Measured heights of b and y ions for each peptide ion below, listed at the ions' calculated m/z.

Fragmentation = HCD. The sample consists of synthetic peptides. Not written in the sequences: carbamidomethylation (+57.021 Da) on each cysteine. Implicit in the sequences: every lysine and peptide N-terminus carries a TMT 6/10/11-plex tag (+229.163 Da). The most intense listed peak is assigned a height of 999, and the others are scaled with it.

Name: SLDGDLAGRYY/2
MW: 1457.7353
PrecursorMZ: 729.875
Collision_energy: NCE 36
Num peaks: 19
182.081 30 y1
317.202 190 b1
345.145 110 y2
430.286 80 b2
501.246 20 y3
545.313 480 b3
557.806 230 b9 2+
602.335 60 b4
629.304 60 y5
639.338 50 b10 2+
717.362 999 b5
742.388 719 y6
830.446 280 b6
857.415 20 y7
901.483 160 b7
914.437 639 y8
958.504 100 b8
1029.464 90 y9
1142.548 90 y10

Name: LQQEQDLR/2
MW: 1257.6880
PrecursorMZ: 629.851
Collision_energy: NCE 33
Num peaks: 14
175.119 310 y1
288.203 939 y2
343.254 250 b1
403.230 10 y3
471.313 170 b2
531.289 140 y4
599.371 130 b3
660.331 50 y5
728.414 210 b4
788.390 70 y6
856.473 90 b5
916.448 170 y7
971.500 999 b6
1084.584 130 b7

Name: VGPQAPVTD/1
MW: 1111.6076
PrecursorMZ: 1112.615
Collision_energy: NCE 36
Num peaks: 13
235.092 20 y2
329.239 210 b1
386.260 160 b2
431.214 210 y4
483.313 20 b3
502.251 70 y5
611.371 589 b4
682.409 999 b5
727.362 80 y7
779.461 70 b6
784.384 120 y8
878.530 270 b7
979.577 160 b8